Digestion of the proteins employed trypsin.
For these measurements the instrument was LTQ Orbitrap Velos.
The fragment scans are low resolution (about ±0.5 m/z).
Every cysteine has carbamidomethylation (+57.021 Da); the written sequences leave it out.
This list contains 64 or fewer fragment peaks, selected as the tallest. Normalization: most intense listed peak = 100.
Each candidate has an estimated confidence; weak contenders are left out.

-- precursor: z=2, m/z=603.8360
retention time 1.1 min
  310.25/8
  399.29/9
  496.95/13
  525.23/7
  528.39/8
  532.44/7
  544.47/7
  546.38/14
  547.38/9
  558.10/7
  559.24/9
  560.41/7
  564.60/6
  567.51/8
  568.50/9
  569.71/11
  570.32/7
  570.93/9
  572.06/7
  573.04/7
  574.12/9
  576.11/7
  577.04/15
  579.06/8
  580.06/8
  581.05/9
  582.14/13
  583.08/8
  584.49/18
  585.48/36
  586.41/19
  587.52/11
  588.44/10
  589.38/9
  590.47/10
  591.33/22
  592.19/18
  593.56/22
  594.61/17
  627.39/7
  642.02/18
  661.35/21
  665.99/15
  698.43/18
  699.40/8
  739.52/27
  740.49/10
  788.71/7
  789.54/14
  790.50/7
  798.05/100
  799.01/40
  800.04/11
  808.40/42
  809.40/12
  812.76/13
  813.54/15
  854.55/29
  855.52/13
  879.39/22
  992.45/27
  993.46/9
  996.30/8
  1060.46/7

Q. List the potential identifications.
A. ITLAFDSQLAK [secure]

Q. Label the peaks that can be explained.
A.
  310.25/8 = b3-H2O
  399.29/9 = b4
  496.95/13 = y9++
  525.23/7 = ?
  528.39/8 = b5-H2O or y5-H2O
  532.44/7 = ?
  544.47/7 = ?
  546.38/14 = y5 or b5
  547.38/9 = ?
  558.10/7 = ?
  559.24/9 = ?
  560.41/7 = ?
  564.60/6 = ?
  567.51/8 = ?
  568.50/9 = ?
  569.71/11 = ?
  570.32/7 = ?
  570.93/9 = ?
  572.06/7 = ?
  573.04/7 = ?
  574.12/9 = ?
  576.11/7 = ?
  577.04/15 = ?
  579.06/8 = ?
  580.06/8 = ?
  581.05/9 = ?
  582.14/13 = ?
  583.08/8 = ?
  584.49/18 = ?
  585.48/36 = ?
  586.41/19 = ?
  587.52/11 = ?
  588.44/10 = ?
  589.38/9 = ?
  590.47/10 = ?
  591.33/22 = ?
  592.19/18 = ?
  593.56/22 = ?
  594.61/17 = ?
  627.39/7 = ?
  642.02/18 = ?
  661.35/21 = y6 or b6
  665.99/15 = ?
  698.43/18 = ?
  699.40/8 = ?
  739.52/27 = ?
  740.49/10 = ?
  788.71/7 = ?
  789.54/14 = ?
  790.50/7 = ?
  798.05/100 = ?
  799.01/40 = ?
  800.04/11 = ?
  808.40/42 = y7
  809.40/12 = y7 M+1
  812.76/13 = ?
  813.54/15 = ?
  854.55/29 = ?
  855.52/13 = ?
  879.39/22 = y8
  992.45/27 = y9
  993.46/9 = y9 M+1
  996.30/8 = ?
  1060.46/7 = b10

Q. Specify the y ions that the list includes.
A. y7, y8 and y9.

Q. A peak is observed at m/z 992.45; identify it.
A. m/z: 992.45 | Ion: y9 | Description: the last 9 residues (LAFDSQLAK), charge 1+

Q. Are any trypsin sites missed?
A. Zero.

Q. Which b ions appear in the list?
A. b4 and b10.